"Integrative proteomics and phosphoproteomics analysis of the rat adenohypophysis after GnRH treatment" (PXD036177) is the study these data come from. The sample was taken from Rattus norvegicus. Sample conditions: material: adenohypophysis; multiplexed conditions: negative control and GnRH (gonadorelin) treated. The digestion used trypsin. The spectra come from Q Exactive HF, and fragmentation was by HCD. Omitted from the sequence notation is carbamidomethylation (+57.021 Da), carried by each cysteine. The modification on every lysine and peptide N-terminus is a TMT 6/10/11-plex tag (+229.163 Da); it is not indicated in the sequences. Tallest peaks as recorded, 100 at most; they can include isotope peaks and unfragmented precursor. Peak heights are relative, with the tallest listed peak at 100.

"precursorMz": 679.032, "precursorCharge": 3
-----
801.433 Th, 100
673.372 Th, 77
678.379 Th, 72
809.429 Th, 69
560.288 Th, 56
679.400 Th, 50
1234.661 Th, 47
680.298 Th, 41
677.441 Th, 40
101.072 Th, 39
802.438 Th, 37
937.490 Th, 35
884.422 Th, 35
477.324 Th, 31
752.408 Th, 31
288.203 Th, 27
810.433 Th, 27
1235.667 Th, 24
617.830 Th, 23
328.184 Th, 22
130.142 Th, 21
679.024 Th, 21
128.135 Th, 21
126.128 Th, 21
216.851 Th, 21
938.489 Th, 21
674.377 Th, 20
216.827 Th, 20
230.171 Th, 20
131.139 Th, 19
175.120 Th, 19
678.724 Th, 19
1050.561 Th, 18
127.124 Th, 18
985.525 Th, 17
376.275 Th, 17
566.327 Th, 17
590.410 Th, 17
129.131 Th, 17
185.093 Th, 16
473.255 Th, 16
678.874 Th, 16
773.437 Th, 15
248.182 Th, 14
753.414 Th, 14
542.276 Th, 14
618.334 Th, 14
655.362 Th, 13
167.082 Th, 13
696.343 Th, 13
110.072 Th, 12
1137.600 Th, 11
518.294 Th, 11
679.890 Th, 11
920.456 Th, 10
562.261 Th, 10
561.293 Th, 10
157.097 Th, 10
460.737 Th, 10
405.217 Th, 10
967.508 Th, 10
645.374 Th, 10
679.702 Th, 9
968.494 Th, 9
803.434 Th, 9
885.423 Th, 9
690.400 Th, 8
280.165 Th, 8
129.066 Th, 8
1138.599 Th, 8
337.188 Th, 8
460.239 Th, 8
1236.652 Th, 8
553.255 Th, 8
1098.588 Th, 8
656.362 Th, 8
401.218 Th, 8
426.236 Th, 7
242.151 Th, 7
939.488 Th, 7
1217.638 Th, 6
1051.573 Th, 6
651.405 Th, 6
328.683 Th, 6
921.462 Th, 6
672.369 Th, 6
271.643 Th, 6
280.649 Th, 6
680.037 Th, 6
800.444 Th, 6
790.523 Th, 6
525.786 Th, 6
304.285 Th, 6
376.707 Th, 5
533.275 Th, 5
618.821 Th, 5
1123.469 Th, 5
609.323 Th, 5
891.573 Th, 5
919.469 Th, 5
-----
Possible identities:
* NESLQPSLQGPHTELR, near certain
Modified residues: only the fixed ones
Calculated mass: 2034.0697 Da
Intensity explained: 66%
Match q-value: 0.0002
Source protein: Kelch-like protein 22 (Klhl22, D3ZZC3)
Protein positions: 279-294
Protein's organism: Rattus norvegicus
Observed mass: 2034.074 Da
Order taken from the database: N1-E2, T13-E14
Assigned peaks:
y1 175.120
y2 288.203
y4 518.294
y5 655.362
y5^2 328.184
y6 752.408
y6^2 376.707
y7 809.429
y7^2 405.217
y8 937.490
y9 1050.561
y9^2 525.786
y10 1137.600
y11 1234.661
y11^2 617.830
b2 473.255
b3 560.288
b4 673.372
b5 801.433
b7 985.525
b8 1098.588
y8-H2O 919.469
y8-NH3 920.456
y8-H2O^2 460.239
y8-NH3^2 460.737
y11-NH3 1217.638
y11-NH3^2 609.323
b3-H2O 542.276
b7-H2O 967.508
b7-NH3 968.494
a4 645.374
a5 773.437
int(PS-CO) 157.097
int(PS-H2O) 167.082
int(PS) 185.093
int(LQ) 242.151
int(SLQP) 426.236
imm(Q) 101.072
imm(H) 110.072
whole tag 230.171
reporter 126.128
reporter 127.124
reporter 128.135
reporter 129.131
reporter 130.142
reporter 131.139
y5^2 isotope 328.683
b3 isotope 561.293
y11^2 isotope 618.334
y5 isotope 656.362
b4 isotope 674.377
y6 isotope 753.414
b5 isotope 802.438
b5 2nd isotope 803.434
y7 isotope 810.433
y8-NH3 isotope 921.462
y8 isotope 938.489
y8 2nd isotope 939.488
y9 isotope 1051.573
y10 isotope 1138.599
y11 isotope 1235.667